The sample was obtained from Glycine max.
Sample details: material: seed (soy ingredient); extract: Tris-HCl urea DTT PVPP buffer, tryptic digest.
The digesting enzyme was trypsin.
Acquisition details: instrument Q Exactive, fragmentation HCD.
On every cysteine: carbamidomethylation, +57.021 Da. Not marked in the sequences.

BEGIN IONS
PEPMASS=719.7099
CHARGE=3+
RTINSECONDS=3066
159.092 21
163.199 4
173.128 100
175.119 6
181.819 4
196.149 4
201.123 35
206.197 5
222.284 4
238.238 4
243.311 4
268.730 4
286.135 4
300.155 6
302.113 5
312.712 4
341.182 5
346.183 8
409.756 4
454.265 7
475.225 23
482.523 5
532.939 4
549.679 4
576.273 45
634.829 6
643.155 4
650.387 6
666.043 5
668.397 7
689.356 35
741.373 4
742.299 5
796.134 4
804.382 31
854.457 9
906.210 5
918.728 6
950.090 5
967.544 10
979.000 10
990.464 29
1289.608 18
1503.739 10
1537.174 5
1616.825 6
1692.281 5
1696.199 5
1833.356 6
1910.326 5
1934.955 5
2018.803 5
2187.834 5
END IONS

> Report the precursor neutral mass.
2156.108 Da; that is (m/z − 1.00728) times 3.

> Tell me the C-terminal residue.
Arginine, written R.

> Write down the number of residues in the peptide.
Length: 19 residues.

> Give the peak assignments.
175.119 y1 +R; 346.183 y3 +GN; 475.225 y4 +E; 576.273 y5 +T; 689.356 y6 +L; 804.382 y7 +D; 990.464 y8 +W; 1289.608 y11 +GEL; 1503.739 y13 +TL; 1616.825 y14 +L; 979.000 y17++ +PDK; 201.123 b2 +TV; 454.265 b9-H2O++; 173.128 a2; 300.155 LGE internal; 302.113 WD internal; 341.182 PDK internal; 668.397 PDKLTL internal; 159.092 imm. W

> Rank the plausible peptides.
1. TVPDKLTLGELWDLTEGNR (99%)

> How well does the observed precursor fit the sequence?
The error is -1.6 ppm relative to the theoretical m/z of 719.7111.

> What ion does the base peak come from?
m/z 173.128 corresponds to a2, i.e. the first 2 residues (TV), charge 1+, minus CO.

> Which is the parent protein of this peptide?
Ca+2-binding EF hand protein (GmPM13, O23959), residues 163 to 181; number of other genes with the same peptide: 1.